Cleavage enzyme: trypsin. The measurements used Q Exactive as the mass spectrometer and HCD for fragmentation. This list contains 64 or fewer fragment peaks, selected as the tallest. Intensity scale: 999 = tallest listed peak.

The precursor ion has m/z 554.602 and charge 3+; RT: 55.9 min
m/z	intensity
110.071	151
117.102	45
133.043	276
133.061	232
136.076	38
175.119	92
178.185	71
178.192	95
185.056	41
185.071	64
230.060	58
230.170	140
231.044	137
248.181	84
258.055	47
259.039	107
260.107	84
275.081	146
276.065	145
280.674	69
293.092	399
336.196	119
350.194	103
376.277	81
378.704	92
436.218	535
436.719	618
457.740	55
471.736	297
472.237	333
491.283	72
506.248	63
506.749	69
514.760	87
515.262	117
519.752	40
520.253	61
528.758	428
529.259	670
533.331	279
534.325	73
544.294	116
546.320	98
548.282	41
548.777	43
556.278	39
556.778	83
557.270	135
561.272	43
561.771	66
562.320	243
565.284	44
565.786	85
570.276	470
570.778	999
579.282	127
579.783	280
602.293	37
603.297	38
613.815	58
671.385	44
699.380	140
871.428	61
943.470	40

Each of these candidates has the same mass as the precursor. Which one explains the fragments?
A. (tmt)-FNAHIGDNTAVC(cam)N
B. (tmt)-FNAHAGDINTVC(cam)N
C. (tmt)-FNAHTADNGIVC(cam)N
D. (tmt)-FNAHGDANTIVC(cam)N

D ((tmt)-FNAHGDANTIVC(cam)N). Matched ions (b and y): 6 for A, 7 for B, 7 for C and 12 for D.

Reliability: confident, 99%
Annotation: 133.061 (y1), 293.092 (y2), 491.283 (b2), 562.320 (b3), 699.380 (b4), 350.194 (b4^2+), 378.704 (b5^2+), 871.428 (b6), 436.218 (b6^2+), 471.736 (b7^2+), 528.758 (b8^2+), 579.282 (b9^2+), 275.081 (y2-H2O), 276.065 (y2-NH3), 519.752 (b8-H2O^2+), 570.276 (b9-H2O^2+), 534.325 (a3), 671.385 (a4), 260.107 (VC(cam) internal), 110.071 (imm. H), 133.043 (imm. C(cam)), 230.170 (tag ion), 472.237 (b7^2+ isotope)